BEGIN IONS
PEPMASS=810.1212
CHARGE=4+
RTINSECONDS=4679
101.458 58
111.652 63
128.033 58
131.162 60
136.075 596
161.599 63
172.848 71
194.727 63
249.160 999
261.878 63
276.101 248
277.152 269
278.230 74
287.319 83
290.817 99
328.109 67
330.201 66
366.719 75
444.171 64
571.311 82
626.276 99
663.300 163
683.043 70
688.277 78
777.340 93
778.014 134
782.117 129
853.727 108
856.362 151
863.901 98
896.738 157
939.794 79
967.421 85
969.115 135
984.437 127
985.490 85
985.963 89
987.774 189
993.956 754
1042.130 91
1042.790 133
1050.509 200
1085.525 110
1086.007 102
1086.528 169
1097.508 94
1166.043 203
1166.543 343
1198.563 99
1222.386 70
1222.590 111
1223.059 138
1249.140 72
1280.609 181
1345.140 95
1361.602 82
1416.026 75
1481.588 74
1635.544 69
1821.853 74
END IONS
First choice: IYGSEEDLC(cam)ALPYHEVYTIQGNSHGKPC(cam) - confident
Molecular formula: C141H209N37O47S2
Theoretical neutral mass: 3236.4543 Da
Matched intensity: 59%
Backbone bonds with an ion: 16 of 27
Measured neutral mass: 3236.456 Da
Residues the ladder does not order: G3-E5, P12-Y13, H14-V16, G21-K26, P27-C28
Fragment matches: [(249.160, "a2+"), (993.956, "y17++"), (136.075, "imm(Y)"), (1166.543, "y20++ M+1"), (277.152, "b2+"), (276.101, "y2+"), (1166.043, "y20++"), (1050.509, "y18++"), (987.774, "y26+++"), (896.738, "y23+++"), (856.362, "y8+"), (984.437, "y9+"), (1222.590, "y21++"), (853.727, "y22+++"), (1086.007, "y19++"), (1198.563, "y11+"), (863.901, "y15++"), (1097.508, "y10+"), (1042.130, "y27+++"), (967.421, "y9-NH3+"), (1361.602, "y12+")]

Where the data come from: The sample material stems from Homo sapiens. Fragmentation mode: HCD.